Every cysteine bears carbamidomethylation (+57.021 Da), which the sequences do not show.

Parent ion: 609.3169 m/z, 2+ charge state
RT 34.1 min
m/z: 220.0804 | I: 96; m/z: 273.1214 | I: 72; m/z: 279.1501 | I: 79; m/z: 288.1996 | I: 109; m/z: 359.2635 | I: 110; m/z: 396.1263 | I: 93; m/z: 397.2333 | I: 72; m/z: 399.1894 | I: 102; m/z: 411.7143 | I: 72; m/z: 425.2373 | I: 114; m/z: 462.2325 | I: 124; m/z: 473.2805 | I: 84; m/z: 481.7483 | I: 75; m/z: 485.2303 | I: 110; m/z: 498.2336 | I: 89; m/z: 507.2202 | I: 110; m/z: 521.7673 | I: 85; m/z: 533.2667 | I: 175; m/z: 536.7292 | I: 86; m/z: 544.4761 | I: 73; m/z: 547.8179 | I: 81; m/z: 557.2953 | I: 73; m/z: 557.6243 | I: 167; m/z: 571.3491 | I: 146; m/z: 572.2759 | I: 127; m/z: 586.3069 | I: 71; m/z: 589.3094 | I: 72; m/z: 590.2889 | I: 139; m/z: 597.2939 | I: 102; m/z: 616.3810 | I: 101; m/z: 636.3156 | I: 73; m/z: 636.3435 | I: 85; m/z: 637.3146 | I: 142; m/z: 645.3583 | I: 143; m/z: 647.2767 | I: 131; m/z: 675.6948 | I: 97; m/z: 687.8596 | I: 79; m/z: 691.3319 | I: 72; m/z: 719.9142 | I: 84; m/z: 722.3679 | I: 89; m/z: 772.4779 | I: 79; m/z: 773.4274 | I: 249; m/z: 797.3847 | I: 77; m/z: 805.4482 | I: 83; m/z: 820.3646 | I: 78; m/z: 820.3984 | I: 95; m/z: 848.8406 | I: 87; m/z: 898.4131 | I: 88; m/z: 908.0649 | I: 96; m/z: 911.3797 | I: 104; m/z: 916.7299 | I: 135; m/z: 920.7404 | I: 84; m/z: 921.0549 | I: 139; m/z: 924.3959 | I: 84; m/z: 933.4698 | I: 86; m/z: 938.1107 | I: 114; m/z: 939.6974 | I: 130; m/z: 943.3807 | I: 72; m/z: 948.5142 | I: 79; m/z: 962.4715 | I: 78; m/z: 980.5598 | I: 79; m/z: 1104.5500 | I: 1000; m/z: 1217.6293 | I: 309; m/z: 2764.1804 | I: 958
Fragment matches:
* 359.2635 = y3
* 571.3491 = y5
* 773.4274 = y7
* 1104.5500 = y10
* 1217.6293 = p
Matches:
* IPSM(ox)AMPDLVK | 0.90
Chemical formula: C53H92N12O16S2
Calculated mass: 1216.6196 Da
Error: -0.3 ppm
Explained intensity: 22%
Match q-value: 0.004
Source protein: UDP-N-acetylglucosamine 4,6-dehydratase (CCNA_00233, A0A0H3C4S3)
Location: 244-254
Precursor neutral mass: 1216.619 Da
Residues whose order the peaks leave open: P2-M4, A5-M6, P7-D8, L9-K11

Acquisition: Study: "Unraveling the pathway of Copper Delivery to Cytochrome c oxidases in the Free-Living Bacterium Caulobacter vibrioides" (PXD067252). The specimen is from Caulobacter vibrioides NA1000. Recorded for this sample: strain: NA1000; material: whole cells. Proteolysis was carried out with trypsin. The measurements were made on timsTOF Pro.